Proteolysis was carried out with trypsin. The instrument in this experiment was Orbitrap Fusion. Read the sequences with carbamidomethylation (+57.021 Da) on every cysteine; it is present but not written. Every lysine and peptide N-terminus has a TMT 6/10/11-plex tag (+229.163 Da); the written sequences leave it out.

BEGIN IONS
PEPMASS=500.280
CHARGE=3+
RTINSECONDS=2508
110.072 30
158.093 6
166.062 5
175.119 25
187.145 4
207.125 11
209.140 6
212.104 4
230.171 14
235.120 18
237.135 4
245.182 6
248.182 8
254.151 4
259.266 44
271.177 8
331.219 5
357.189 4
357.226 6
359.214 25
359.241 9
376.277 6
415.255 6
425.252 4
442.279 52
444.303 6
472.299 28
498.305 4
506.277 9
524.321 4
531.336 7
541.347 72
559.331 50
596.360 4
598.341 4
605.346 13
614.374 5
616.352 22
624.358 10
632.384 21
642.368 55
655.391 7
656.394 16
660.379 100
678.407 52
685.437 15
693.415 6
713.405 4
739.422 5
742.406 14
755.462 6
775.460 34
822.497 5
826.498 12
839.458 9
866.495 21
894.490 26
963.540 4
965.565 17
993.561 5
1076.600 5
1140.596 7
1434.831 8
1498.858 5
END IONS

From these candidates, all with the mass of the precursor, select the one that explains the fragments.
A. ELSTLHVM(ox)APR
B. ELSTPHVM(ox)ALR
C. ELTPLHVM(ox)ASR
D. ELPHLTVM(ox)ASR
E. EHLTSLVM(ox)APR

Option B: ELSTPHVM(ox)ALR. b and y ions matched in the spectrum: 6 for A, 13 for B, 3 for C, 3 for D and 2 for E.

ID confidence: 99%
What each peak is: 110.072 -> immonium H, 158.093 -> y1-17, 175.119 -> y1, 207.125 -> internal PH-28, 209.140 -> internal HV-28, 230.171 -> whole tag, 235.120 -> internal PH, 237.135 -> internal HV, 271.177 -> y2-17, 331.219 -> a1, 359.214 -> b1, 359.241 -> y3, 442.279 -> y4-64, 444.303 -> a2, 472.299 -> b2, 506.277 -> y4, 531.336 -> a3, 541.347 -> y5-64, 559.331 -> b3, 605.346 -> y5, 632.384 -> a4, 642.368 -> b4-18, 660.379 -> b4, 678.407 -> y6-64, 739.422 -> b5-18, 742.406 -> y6, 775.460 -> y7-64, 839.458 -> y7, 866.495 -> a6, 894.490 -> b6, 963.540 -> y9-64, 965.565 -> a7, 993.561 -> b7, 1076.600 -> b8-64, 1140.596 -> b8